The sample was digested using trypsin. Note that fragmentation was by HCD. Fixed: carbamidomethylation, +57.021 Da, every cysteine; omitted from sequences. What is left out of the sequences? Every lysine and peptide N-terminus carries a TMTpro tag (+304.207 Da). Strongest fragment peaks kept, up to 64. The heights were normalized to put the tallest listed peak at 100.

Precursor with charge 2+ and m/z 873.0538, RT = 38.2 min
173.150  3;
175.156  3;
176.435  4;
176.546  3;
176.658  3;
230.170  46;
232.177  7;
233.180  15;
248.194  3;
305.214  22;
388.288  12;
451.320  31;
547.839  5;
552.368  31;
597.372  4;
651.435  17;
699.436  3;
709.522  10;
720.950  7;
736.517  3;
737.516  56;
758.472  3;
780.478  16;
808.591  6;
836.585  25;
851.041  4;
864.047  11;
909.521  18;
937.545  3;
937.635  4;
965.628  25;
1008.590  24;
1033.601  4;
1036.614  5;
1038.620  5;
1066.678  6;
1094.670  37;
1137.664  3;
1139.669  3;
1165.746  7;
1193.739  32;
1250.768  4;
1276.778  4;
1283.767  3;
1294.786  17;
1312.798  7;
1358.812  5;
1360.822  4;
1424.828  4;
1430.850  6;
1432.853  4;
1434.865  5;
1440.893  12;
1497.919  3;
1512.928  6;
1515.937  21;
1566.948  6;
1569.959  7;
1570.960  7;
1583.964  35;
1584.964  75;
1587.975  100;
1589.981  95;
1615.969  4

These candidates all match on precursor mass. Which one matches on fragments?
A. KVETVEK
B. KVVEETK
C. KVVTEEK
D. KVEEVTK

Best fit: D
The counts of b and y ions that match are 10 for A, 9 for B, 7 for C and 14 for D.

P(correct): 0.99
Explained peaks: b1 (737.516), b4 (1094.670), b5 (1193.739), y1 (451.320), y2 (552.368), b3 (965.628), b2 (836.585), y6 (1008.590), whole tag (305.214), y5 (909.521), y3 (651.435), b6 (1294.786), y4 (780.478), precursor-H2O++ (864.047), a1 (709.522), a5 (1165.746), a4 (1066.678), a2 (808.591), b4++ (547.839), b5++ (597.372), b6-H2O (1276.778), a3 (937.635)